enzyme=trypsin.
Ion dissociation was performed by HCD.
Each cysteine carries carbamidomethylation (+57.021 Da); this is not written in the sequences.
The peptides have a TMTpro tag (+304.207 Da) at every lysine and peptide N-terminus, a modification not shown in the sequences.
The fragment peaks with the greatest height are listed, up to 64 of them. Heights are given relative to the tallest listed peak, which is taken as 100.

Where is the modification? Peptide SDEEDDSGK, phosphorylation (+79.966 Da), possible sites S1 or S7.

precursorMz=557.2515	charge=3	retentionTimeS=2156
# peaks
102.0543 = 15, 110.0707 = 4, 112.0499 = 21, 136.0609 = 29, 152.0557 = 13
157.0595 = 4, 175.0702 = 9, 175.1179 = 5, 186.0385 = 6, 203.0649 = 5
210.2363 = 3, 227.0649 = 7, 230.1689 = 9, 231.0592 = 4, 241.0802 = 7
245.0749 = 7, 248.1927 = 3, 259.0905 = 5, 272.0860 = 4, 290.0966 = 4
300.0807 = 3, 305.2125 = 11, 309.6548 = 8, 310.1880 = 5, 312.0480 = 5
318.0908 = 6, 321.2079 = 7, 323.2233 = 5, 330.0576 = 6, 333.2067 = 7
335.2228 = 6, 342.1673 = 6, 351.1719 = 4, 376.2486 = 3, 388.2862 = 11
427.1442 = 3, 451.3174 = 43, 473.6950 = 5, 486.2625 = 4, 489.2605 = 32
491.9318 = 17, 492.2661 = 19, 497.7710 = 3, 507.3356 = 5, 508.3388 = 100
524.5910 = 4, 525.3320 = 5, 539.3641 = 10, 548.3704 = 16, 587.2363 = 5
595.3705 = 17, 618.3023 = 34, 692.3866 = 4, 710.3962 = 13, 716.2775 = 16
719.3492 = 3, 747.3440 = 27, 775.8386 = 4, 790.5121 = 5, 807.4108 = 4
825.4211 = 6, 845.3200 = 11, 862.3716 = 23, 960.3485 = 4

The modification must be on S1, not on S7, to fit y3+ at 595.3705, y4+ at 710.3962 and b3+ at 716.2775. The peptide is S[Phospho]DEEDDSGK, with the modification on S1.

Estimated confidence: almost certain
Fragment ions: 451.3174 y1+, 508.3388 y2+, 595.3705 y3+, 710.3962 y4+, 825.4211 y5+, 587.2363 b2+, 716.2775 b3+, 845.3200 b4+, 960.3485 b5+, 692.3866 y4-H2O+, 807.4108 y5-H2O+, 489.2605 b2-H3PO4+, 618.3023 b3-H3PO4+, 747.3440 b4-H3PO4+, 862.3716 b5-H3PO4+, 524.5910 prec-H3PO4+++, 175.0702 DS-CO internal, 203.0649 DS internal, 227.0649 DE-H2O internal, 231.0592 DD internal, 241.0802 EE-H2O internal, 245.0749 DE internal, 259.0905 EE internal, 300.0807 DDS-H2O internal, 318.0908 DDS internal, 102.0543 E immonium, 305.2125 cleaved tag